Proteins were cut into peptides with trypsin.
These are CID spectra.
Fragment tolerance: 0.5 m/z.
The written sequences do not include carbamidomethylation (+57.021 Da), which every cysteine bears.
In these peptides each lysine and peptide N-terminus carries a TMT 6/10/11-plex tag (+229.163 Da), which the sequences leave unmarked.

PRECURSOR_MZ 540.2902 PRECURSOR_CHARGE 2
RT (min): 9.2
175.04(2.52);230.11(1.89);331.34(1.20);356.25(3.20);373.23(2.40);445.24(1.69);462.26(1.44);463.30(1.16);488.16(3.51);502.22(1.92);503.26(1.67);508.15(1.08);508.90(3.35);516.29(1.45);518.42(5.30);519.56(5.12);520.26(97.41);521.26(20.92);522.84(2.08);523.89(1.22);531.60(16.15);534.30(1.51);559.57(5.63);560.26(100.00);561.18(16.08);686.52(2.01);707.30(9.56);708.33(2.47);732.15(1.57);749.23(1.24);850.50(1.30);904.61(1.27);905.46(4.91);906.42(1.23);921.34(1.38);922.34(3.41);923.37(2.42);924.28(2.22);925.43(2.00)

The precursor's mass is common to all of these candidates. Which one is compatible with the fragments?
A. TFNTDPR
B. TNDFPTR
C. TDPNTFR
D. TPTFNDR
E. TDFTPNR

It's B: TNDFPTR. Totals of matched b and y ions: 5 for A, 9 for B, 4 for C, 4 for D and 4 for E.

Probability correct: 99%
Peak assignments:
y1: 175.04
y3: 373.23
y4: 520.26
b3: 560.26
b4: 707.30
b6: 905.46
y3-NH3: 356.25
parent-H2O^2: 531.60
y4+i: 521.26
b3+i: 561.18
b4+i: 708.33
b6+i: 906.42